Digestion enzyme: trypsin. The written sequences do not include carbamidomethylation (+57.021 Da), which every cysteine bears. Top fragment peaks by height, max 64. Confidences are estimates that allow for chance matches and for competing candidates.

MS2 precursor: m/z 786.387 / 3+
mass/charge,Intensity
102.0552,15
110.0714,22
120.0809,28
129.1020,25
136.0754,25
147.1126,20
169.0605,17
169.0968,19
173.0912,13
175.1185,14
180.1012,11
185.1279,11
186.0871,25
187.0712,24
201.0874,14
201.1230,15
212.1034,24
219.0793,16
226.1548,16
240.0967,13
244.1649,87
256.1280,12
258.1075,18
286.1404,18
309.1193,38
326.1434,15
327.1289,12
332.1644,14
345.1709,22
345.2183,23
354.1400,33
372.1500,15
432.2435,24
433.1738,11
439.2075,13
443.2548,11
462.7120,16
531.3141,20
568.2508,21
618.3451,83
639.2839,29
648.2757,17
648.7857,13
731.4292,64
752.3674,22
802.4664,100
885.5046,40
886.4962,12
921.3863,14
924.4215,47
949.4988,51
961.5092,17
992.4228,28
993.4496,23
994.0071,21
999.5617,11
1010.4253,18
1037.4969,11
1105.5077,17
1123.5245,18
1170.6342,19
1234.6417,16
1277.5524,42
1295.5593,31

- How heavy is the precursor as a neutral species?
  2356.139 Da, i.e. (m/z − 1.00728) × 3.

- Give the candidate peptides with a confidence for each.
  {"EGANPGFHEAIGDIM[Oxidation]ALSVSTPK": "99%"}

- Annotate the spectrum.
  102.0552 a1
110.0714 immonium H
120.0809 immonium F
129.1020 y1-H2O
147.1126 y1
169.0605 b2-H2O
173.0912 int EA-CO
185.1279 int AI
186.0871 int AN
187.0712 b2
201.0874 int EA
201.1230 int LS
212.1034 int NP
219.0793 int M[Oxidation]A
226.1548 y2-H2O
240.0967 b3-H2O
244.1649 y2
258.1075 b3
286.1404 int IGD
332.1644 int IM[Oxidation]A
345.2183 y3
354.1400 b4-H2O
372.1500 b4
432.2435 y4
433.1738 int GDIM[Oxidation]
439.2075 int PGFH
531.3141 y5
568.2508 int PGFHE
618.3451 y6
639.2839 b13-H2O++
648.2757 b13++
731.4292 y7
802.4664 y8
885.5046 y9-CH4SO
921.3863 b9-H2O
949.4988 y9
992.4228 b10-H2O
1010.4253 b10
1105.5077 b11-H2O
1123.5245 b11
1170.6342 y12-CH4SO
1234.6417 y12
1277.5524 b13-H2O
1295.5593 b13

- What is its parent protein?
  Angiotensin-converting enzyme (Ace, P09470), residues 1013 to 1035.

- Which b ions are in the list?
  b2, b3, b4, b10, b11 and b13.

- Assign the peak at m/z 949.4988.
  Ion y9 is the peak at m/z 949.4988: the last 9 residues (MALSVSTPK), charge 1+.

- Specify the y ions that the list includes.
  y1, y2, y3, y4, y5, y6, y7, y8, y9 and y12.